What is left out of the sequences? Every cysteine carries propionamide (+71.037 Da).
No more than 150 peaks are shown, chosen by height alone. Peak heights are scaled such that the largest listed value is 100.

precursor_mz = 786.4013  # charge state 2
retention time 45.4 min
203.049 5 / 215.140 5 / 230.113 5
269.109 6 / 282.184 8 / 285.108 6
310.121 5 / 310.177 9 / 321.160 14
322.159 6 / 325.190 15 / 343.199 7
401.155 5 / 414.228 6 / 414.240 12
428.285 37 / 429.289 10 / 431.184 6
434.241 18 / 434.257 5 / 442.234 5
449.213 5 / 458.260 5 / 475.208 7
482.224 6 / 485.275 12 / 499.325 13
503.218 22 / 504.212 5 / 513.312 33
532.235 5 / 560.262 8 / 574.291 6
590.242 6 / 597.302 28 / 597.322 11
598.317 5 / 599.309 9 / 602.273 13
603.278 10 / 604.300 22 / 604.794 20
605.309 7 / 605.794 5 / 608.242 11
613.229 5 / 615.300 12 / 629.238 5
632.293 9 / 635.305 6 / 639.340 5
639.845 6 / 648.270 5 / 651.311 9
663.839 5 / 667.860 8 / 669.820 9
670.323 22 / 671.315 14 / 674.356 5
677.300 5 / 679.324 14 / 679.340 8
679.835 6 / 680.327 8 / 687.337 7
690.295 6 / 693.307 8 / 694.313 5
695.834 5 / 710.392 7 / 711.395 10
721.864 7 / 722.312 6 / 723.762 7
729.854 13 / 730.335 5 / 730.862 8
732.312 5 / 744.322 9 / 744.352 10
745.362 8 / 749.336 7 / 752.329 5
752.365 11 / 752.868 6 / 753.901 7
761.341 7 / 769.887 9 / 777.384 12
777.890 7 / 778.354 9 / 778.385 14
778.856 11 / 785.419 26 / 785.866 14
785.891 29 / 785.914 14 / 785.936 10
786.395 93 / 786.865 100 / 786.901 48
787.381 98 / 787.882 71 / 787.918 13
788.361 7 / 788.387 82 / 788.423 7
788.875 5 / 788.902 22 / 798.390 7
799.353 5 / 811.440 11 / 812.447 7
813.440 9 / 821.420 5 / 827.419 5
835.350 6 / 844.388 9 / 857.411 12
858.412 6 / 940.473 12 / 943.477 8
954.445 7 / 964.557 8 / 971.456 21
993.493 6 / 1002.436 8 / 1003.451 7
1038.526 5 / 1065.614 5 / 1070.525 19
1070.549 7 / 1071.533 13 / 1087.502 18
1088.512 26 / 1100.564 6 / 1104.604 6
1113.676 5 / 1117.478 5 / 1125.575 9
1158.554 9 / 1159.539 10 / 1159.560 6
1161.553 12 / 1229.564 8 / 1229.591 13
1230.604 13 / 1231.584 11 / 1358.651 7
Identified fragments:
321.16,y2 +CK
434.24,y3 +L
597.30,y4 +Y
710.39,y5 +I
811.44,y6 +T
940.47,y7 +E
1087.50,y8 +M[Oxidation]
1158.55,y9 +A
1229.59,y10 +A
615.30,y10^2
679.32,y11^2 +Q
729.85,y12^2 +T
215.14,b2 +IT
343.20,b3 +Q
414.24,b4 +A
485.28,b5 +A
761.34,b7 +M[Oxidation]E
670.32,y11-H2O^2
325.19,b3-H2O
744.32,b7-NH3
844.39,b8-H2O
777.38,precursor-H2O^2
786.40,precursor^2
777.89,precursor-H2O^2+i
786.90,precursor^2+i
812.45,y6+i
1159.56,y9+i
1230.60,y10+i
Suggested sequence: ITQAAM[Oxidation]ETIYLCK [0.99]
Elemental formula: C68H114N16O22S2 | Bonds covered: 11 of 12 | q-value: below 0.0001 | Protein match: Protein RUFY3 (RUFY3, Q7L099) | Location: 18-30 | Measured neutral mass: 1570.788 Da

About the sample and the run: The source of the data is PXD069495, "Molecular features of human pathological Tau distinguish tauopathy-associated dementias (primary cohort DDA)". The sample originates from Homo sapiens. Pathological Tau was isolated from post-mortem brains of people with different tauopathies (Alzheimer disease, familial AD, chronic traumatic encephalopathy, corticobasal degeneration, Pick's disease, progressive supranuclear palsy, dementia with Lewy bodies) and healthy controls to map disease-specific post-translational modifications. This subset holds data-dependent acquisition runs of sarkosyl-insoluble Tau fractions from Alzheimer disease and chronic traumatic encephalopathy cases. Proteins were proteolysed with trypsin. The instrument in this experiment was timsTOF Pro.